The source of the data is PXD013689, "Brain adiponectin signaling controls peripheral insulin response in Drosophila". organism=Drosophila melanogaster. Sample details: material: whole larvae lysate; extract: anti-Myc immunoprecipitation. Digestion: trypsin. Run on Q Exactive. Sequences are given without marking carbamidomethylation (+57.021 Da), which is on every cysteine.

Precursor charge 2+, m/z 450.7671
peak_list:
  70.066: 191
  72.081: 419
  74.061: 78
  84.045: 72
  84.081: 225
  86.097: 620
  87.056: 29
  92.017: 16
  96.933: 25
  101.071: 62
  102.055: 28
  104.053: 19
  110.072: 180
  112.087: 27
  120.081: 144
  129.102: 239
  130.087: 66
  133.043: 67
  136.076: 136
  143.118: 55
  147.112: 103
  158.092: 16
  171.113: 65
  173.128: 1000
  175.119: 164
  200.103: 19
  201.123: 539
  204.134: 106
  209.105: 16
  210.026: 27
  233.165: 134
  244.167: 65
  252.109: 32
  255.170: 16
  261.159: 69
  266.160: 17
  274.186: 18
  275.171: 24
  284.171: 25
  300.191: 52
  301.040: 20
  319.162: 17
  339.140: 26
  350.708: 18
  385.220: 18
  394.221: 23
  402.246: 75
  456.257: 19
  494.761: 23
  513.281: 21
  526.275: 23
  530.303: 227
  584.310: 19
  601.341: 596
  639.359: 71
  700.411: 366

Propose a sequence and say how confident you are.
  SLVAQQVR (99%)

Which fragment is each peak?
175.119: y1 +R, 274.186: y2 +V, 402.246: y3 +Q, 530.303: y4 +Q, 601.341: y5 +A, 700.411: y6 +V, 350.708: y6^2+, 201.123: b2 +SL, 300.191: b3 +V, 158.092: y1-NH3, 385.220: y3-NH3, 513.281: y4-NH3, 584.310: y5-NH3, 173.128: a2, 143.118: internal-VA-CO, 171.113: internal-VA, 200.103: internal-AQ, 72.081: immonium V, 84.045: immonium Q-NH3, 86.097: immonium L/I, 101.071: immonium Q, 112.087: immonium R-NH3

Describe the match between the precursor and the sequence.
Compared with the calculated m/z (450.7667), the error amounts to +0.9 ppm.

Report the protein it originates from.
Protein lava lamp (lva, Q8MSS1), residues 1036 to 1043.